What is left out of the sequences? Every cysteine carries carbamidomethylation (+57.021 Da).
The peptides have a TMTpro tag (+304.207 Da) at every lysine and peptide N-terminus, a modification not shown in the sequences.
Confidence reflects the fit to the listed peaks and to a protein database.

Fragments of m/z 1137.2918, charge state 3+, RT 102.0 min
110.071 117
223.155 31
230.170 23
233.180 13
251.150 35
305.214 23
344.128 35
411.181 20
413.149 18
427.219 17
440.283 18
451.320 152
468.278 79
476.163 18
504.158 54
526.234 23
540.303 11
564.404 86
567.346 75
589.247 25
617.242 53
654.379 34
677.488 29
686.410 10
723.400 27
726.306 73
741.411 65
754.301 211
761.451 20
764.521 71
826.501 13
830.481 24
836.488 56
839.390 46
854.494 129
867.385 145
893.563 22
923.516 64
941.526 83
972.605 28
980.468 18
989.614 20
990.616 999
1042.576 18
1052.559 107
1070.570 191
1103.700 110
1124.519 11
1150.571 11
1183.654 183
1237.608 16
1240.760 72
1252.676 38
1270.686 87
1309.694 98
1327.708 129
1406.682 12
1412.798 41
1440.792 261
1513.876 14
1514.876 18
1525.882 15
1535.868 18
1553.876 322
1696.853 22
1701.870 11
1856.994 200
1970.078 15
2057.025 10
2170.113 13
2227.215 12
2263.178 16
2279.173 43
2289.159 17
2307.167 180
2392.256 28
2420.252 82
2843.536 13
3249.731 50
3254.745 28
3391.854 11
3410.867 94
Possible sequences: {"YVSSLSELSGLIPMDCIHIPESIIK": "99%"}
Modified residues: only the fixed ones
Theoretical neutral mass: 3408.8534 Da
Explained intensity: 87%
Bonds covered: 22 of 24
Neutral mass: 3408.854 Da
Order not fixed by the main ion series: P13-D15
Peak identities:
mz,ion
451.320,y1
564.404,y2
677.488,y3
764.521,y4
893.563,y5
990.616,y6
1103.700,y7
1240.760,y8
1513.876,y10
1856.994,y13
1970.078,y14
2227.215,y17
2843.536,y23
468.278,b1
567.346,b2
654.379,b3
741.411,b4
854.494,b5
941.526,b6
1070.570,b7
1183.654,b8
1270.686,b9
1327.708,b10
1440.792,b11
1553.876,b12
2057.025,b16
2170.113,b17
2307.167,b18
2420.252,b19
972.605,y6-H2O
723.400,b4-H2O
836.488,b5-H2O
923.516,b6-H2O
1052.559,b7-H2O
1252.676,b9-H2O
1309.694,b10-H2O
1535.868,b12-H2O
2289.159,b18-H2O
440.283,a1
826.501,a5
1042.576,a7
1412.798,a11
1525.882,a12
2279.173,a18
2392.256,a19
223.155,int IH-CO
251.150,int IH
344.128,int PMD
411.181,int CIH
427.219,int IPES
504.158,int PMDC
540.303,int PESII
617.242,int PMDCI
754.301,int PMDCIH
110.071,immonium H
305.214,cleaved tag
1514.876,y10 M+1

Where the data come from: The sample was taken from Rattus norvegicus. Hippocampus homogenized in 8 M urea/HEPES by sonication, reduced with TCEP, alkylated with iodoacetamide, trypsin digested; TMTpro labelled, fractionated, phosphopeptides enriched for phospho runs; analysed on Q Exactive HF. The sample: material: hippocampus; time: young adult (8 weeks old at start); tmt mix: ethanol gavage and water gavage rats; fraction: 11. The digesting enzyme was trypsin. For these measurements the instrument was Q Exactive HF.